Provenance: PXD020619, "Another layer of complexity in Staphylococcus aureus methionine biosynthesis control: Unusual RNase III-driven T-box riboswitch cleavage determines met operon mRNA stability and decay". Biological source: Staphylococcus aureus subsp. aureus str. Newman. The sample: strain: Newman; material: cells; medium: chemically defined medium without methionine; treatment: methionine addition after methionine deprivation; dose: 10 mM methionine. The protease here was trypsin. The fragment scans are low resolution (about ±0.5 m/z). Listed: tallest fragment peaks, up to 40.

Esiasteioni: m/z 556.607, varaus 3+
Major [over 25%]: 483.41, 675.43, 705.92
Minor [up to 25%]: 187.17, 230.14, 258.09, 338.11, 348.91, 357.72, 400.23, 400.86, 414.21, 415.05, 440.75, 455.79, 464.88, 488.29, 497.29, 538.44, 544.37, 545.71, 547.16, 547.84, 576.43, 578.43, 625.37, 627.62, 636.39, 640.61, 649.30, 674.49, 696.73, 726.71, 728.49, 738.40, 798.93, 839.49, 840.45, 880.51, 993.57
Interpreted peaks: y4 (578.43); y5 (675.43); y5++ (338.11); y10++ (649.30); y11++ (705.92); y12++ (798.93); b2 (258.09); b7 (880.51); b7++ (440.75); b8 (993.57); b8++ (497.29); b10++ (627.62); a2 (230.14)
Best candidate: AWLQEHDIPYTER[+10.0083] 99%
Elemental formula: C69[13C]6H108N16[15N]4O23; Theoretical neutral mass: 1666.7979 Da; Matched intensity: 60%; Bonds covered: 7 of 12; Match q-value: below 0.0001; Taxon: Staphylococcus aureus; Measured neutral mass: 1666.799 Da; Stretches of unproven order: Q4-D7, T11-R13